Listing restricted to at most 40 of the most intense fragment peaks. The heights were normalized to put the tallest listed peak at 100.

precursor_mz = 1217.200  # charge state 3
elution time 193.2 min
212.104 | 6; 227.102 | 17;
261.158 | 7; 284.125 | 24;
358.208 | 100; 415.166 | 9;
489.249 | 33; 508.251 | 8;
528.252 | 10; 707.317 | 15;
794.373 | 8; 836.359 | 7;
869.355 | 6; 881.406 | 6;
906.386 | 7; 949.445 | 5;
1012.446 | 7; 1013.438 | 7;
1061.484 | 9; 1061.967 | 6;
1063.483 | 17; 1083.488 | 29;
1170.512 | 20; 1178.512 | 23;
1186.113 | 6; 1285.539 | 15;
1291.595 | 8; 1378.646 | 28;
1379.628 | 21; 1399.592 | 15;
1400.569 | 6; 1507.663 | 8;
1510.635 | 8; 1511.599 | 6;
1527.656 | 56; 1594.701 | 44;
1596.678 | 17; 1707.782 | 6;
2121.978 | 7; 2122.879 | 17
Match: ALHGEATNSMASDNQPEGMISESLDNLESMMPNK with an M+1 precursor (very low); alternatively ALHGEATNSMASDN[+0.9840]QPEGMISESLDNLESMMPNK (very low); alternatively ALHGEATNSMASDNQ[+0.9840]PEGMISESLDNLESMMPNK (very low)
Taxon: Homo sapiens | Observed mass: 3648.578 Da (M+1 peak)
Annotation, taking the likeliest candidate: 212.104 = int. PN, 227.102 = int. PE, 261.158 = y2, 284.125 = int. PEG, 358.208 = y3, 415.166 = int. PEGM, 489.249 = y4, 508.251 = b5, 707.317 = y6, 794.373 = b8, 836.359 = y7, 881.406 = b9, 949.445 = y8, 1012.446 = b10, 1061.484 = y19 2+, 1063.483 = y9, 1083.488 = b11, 1170.512 = b12, 1178.512 = y10, 1285.539 = b13, 1291.595 = y11, 1378.646 = y12, 1399.592 = b14, 1507.663 = y13, 1510.635 = b15-NH3, 1527.656 = b15, 1594.701 = y14, 1707.782 = y15

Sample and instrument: The sample was prepared from Homo sapiens. Sample details: material: cell line. Protein cleavage by trypsin. Fragmentation used: HCD.